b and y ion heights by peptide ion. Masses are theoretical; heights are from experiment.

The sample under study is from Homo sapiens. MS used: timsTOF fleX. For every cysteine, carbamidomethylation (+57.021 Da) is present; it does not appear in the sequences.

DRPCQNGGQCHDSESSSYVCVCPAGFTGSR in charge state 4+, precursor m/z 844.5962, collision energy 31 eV
(952.431 1.00) "y9"; (951.858 0.56) "b17++"
(1033.390 0.56) "b18++"; (908.342 0.42) "b16++"
(1082.924 0.42) "b19++"; (1162.939 0.31) "b20++"
(792.400 0.26) "y8"; (1051.499 0.22) "y10"
(1212.474 0.21) "b21++"

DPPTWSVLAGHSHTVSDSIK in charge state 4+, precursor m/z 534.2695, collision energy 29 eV
(912.966 1.00) "y17++"; (961.492 0.80) "y18++"
(973.495 0.80) "y9"; (967.488 0.44) "b9"
(1167.575 0.21) "y11"; (1110.554 0.20) "y10"
(886.463 0.18) "y8"

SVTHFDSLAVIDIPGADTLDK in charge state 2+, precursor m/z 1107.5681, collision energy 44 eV
(1044.521 1.00) "y10"; (887.426 0.79) "b8"
(1057.531 0.71) "b10"; (929.494 0.66) "y9"
(958.463 0.59) "b9"; (1440.794 0.55) "y14"
(816.410 0.40) "y8"; (1157.605 0.17) "y11"
(1327.710 0.17) "y13"

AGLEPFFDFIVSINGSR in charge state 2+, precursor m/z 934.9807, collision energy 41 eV
(1024.477 1.00) "b9"; (1107.579 0.64) "y10"
(877.409 0.62) "b8"; (1137.562 0.57) "b10"
(992.552 0.29) "y9"; (845.484 0.21) "y8"

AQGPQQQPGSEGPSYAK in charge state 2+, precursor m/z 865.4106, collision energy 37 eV
(992.468 1.00) "y10"; (892.427 0.58) "b9"
(835.406 0.45) "b8"; (1108.502 0.38) "b11"
(1120.527 0.27) "y11"; (979.459 0.18) "b10"

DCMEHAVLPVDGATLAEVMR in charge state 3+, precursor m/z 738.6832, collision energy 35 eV
(956.396 1.00) "b8"; (1161.593 0.80) "y11"
(1062.525 0.79) "y10"; (947.498 0.74) "y9"
(819.439 0.59) "y7"; (634.276 0.43) "b11++"
(1152.518 0.37) "b10"; (890.476 0.34) "y8"
(843.312 0.14) "b7"